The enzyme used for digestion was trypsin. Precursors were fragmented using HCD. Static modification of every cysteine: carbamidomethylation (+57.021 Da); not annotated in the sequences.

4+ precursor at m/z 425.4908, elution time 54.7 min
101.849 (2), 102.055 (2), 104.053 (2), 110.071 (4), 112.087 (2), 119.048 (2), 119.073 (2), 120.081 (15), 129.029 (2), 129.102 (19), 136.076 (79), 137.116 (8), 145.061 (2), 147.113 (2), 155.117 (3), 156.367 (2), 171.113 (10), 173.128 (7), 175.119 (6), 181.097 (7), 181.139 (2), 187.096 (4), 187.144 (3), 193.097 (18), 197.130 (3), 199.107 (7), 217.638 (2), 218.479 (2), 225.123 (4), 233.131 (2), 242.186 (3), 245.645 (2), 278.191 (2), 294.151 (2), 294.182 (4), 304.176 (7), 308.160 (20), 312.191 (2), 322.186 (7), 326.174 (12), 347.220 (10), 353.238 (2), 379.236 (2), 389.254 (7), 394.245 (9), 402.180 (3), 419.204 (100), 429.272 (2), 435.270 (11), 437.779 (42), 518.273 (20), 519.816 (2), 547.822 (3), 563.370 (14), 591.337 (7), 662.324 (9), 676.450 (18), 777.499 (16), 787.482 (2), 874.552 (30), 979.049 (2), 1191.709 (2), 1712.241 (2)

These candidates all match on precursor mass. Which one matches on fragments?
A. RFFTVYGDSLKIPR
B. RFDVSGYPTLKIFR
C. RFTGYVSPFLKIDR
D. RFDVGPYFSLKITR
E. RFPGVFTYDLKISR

Answer: B
Number of matched b and y ions: 2 for A, 15 for B, 2 for C, 6 for D and 2 for E.

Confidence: confident
Ions assigned: 112.087 immonium R-NH3, 120.081 immonium F, 136.076 immonium Y, 145.061 int SG, 171.113 int PT-CO, 175.119 y1, 181.097 int PT-H2O, 199.107 int PT, 242.186 int LK, 294.151 b5-H2O++, 294.182 int PTL-H2O, 304.176 b2, 312.191 int PTL, 322.186 y2, 389.254 y6++, 402.180 b3-NH3, 419.204 b3, 435.270 y3, 437.779 y7++, 518.273 b4, 547.822 y9++, 563.370 y4, 591.337 y10++, 662.324 b6, 676.450 y5, 777.499 y6, 874.552 y7